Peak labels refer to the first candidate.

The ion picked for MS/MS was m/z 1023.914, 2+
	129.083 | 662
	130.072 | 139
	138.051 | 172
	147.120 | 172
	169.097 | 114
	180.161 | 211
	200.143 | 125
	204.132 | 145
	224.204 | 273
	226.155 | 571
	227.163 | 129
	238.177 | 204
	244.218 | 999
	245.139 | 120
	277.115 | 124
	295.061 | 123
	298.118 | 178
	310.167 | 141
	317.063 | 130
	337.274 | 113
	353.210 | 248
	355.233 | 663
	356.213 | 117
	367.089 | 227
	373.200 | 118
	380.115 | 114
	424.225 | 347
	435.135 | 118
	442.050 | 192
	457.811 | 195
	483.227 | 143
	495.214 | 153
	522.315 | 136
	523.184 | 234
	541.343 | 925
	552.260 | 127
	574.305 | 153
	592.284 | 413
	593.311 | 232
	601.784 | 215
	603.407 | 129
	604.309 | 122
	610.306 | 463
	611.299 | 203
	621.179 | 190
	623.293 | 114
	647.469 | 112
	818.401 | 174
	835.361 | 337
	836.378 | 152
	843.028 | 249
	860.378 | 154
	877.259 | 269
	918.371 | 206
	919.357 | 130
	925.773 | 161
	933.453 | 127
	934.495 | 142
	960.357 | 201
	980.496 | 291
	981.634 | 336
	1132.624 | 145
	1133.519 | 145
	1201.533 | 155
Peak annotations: none made
Top hit: no peptide assigned
Observed mass: 2045.813 Da

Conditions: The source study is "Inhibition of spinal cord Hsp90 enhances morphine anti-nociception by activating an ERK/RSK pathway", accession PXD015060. The specimen is from Mus musculus. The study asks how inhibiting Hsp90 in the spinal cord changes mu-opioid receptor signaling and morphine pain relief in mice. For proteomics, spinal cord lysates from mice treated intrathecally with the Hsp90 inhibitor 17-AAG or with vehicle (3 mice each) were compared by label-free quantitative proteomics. Data were collected on Orbitrap Fusion Lumos.